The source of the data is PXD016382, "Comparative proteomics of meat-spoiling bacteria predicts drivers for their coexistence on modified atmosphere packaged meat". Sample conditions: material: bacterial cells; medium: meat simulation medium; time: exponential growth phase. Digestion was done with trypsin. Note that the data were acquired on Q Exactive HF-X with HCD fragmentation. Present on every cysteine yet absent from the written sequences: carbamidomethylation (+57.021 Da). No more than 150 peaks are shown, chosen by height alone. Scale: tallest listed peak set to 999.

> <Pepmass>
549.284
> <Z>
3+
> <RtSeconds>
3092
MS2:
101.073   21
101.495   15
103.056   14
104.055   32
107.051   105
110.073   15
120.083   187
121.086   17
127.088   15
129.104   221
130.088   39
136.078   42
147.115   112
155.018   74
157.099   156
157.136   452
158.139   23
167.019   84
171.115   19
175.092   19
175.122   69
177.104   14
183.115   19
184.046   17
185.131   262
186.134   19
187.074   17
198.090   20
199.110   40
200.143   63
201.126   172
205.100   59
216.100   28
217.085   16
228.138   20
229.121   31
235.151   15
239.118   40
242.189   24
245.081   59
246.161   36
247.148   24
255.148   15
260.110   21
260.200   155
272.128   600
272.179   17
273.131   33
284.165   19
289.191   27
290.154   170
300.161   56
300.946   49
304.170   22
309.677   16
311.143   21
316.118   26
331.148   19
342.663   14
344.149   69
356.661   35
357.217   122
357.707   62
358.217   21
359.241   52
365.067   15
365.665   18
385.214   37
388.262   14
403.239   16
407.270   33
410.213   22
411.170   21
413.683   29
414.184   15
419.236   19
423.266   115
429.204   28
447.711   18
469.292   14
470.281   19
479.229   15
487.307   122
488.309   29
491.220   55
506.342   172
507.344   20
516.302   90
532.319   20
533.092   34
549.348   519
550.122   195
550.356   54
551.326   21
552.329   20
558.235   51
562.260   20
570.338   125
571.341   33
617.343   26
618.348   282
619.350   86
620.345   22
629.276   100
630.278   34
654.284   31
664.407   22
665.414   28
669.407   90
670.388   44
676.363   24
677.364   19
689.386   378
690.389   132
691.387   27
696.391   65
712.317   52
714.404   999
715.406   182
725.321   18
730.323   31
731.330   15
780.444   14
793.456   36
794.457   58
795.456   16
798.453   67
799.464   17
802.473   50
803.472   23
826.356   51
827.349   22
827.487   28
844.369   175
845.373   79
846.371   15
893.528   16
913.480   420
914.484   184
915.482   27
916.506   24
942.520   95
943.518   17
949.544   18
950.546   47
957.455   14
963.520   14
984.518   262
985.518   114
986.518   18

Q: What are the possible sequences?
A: THGDFATNIAMQLAR
Probability: 99%
Could also be: n/a

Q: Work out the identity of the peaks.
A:
y(6)	689.386
y(5)	618.348
immonium F	120.083
b(8)	844.369
y(6) M+1	690.389
y(4)	487.307
b(6)	629.276
y(5) M+1	619.350
b(8) M+1	845.373
y(1)	175.122
y(3)	359.241
b(7)-H2O	712.317
b(8)-H2O	826.356
b(5)	558.235
y(7)	802.473
b(2)	239.118
y(2)	246.161
b(7)-H2O++	356.661
b(6) M+1	630.278
immonium M	104.055
b(7)	730.323
y(4) M+1	488.309
b(8)-H2O++	413.683
y(6) M+2	691.387
y(8)	916.506
y(7) M+1	803.472
b(8)-NH3	827.349
immonium Q	101.073
b(4)	411.170
internal AMQ	331.148
y(4)-NH3	470.281
b(7)++	365.665
immonium F M+1	121.086
y(5)++	309.677
b(8)-H2O++ M+1	414.184
b(9)++	479.229
b(7) M+1	731.330
b(8) M+2	846.371
immonium H	110.073
y(4)-H2O	469.292
b(9)	957.455
Likely interfering peptide: FGVEIYVAAK, charge 2, m/z 548.81; its peaks: y(1) 147.115, b(2) 205.100, y(3) 289.191, b(3) 304.170, y(4) 388.262, y(5) 551.326, y(6) 664.407, y(7) 793.456, y(9) 949.544